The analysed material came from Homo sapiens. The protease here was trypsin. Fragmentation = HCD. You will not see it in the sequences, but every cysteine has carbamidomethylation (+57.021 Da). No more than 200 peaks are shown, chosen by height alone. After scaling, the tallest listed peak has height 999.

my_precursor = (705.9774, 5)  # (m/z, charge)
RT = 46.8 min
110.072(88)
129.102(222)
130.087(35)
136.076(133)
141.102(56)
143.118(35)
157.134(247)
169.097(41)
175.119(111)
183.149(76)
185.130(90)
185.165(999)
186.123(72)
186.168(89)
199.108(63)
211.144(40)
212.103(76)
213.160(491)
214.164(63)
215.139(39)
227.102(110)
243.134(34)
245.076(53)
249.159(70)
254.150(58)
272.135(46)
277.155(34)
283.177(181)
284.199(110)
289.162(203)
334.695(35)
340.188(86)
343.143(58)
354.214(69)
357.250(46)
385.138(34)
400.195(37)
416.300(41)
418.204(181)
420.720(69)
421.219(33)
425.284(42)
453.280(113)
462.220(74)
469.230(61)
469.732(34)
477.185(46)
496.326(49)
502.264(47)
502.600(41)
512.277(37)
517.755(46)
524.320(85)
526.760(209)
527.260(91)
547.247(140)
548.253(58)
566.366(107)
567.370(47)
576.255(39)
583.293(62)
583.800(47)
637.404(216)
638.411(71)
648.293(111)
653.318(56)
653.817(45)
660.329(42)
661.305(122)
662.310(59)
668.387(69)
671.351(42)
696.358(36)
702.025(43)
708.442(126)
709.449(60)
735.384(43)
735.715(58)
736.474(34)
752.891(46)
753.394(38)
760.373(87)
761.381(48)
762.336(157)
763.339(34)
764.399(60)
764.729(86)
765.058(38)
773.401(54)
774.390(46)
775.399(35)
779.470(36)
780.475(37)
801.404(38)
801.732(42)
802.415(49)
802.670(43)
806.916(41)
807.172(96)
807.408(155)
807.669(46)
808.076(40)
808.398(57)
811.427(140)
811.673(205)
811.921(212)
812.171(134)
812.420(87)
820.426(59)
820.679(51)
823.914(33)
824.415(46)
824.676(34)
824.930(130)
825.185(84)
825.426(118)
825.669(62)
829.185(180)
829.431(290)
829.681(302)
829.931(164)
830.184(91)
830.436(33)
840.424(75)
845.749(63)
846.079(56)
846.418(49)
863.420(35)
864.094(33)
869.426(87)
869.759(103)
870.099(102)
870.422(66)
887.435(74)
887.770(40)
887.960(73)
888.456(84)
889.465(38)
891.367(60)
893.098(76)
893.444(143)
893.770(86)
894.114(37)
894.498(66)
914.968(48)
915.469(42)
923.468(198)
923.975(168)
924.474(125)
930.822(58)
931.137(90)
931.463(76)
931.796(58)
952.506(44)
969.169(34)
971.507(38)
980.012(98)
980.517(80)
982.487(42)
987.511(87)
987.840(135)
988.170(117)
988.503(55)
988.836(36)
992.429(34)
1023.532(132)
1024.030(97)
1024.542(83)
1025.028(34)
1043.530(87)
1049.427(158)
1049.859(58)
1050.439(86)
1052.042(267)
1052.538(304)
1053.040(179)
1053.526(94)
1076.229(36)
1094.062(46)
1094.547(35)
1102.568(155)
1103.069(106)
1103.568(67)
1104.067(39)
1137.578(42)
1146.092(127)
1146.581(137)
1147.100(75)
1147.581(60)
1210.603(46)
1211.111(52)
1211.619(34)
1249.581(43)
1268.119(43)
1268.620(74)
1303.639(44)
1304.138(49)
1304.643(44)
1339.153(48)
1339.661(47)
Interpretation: IVAPGKGILAADESTGSIAKRLQSIGTENTEENR, 99%
Mods: none | Molecular formula: C148H253N45O54 | Mass error: +2.0 ppm | Matched intensity: 50% | Cleavages seen: 24 of 33 | Protein match: Fructose-bisphosphate aldolase A (ALDOA, P04075) | Taxon: Homo sapiens | Stretches of unproven order: I1-V2, P4-K6, G7-I8, R21-Q23, S24-G26, T27-E28
Fragment matches:
a2	185.165
b2	213.160
y19^2 iso1	1052.538
y19^2	1052.042
internal-LA-28	157.134
y2	289.162
y16^2	923.468
y3	418.204
internal-PGK	283.177
y19^2 iso2	1053.040
y16^2 iso1	923.975
y6	762.336
y20^2	1102.568
y22^3	807.408
y4	547.247
y28^3 iso1	987.840
y18^2	1023.532
y21^2	1146.092
y16^2 iso2	924.474
y28^3 iso2	988.170
internal-PGKGI	453.280
y5	648.293
y1	175.119
b3	284.199
b6	566.366
y20^2 iso1	1103.069
y24^3 iso1	869.759
y24^3 iso2	870.099
y17^2	980.012
y18^2 iso1	1024.030
internal-LA	185.130
a2 iso1	186.168
y28^3	987.511
y24^3	869.426
y19-17^2	1043.530
y21^3 iso1	764.729
y15^2 iso1	888.456
y17^2 iso1	980.517
y25^3	893.098
y23^2 iso1	1268.620
y15^2	887.960
internal-GK	186.123
internal-APGK	354.214
y20^2 iso2	1103.568
b2 iso1	214.164
y23^3	845.749
y21^3	764.399
y20^3 iso1	735.715
y4 iso1	548.253
y23^3 iso1	846.079
internal-AP-28	141.102
y28^3 iso3	988.503
internal-DE	245.076
y22^2 iso1	1211.111
b11^2	496.326
y24^2 iso1	1304.138
y23^3 iso2	846.418
y25^2	1339.153
y16-17^2	914.968
y25^2 iso1	1339.661
b6 iso1	567.370
y2-17	272.135
y22^2	1210.603
y20-17^2	1094.062
y14^2 iso1	824.415
y24^2 iso2	1304.643
y24^2	1303.639
y23^2	1268.119
y20^3	735.384
y11	1249.581
y16-17^2 iso1	915.469
b9^2	425.284
y21-17^2	1137.578
internal-AP	169.097
y20^2 iso3	1104.067
y17-17^2	971.507
y21^3 iso2	765.058
y3-18	400.195
y8	992.429
y22^2 iso2	1211.619
b8	736.474
y6 iso1	763.339
y14^2	823.914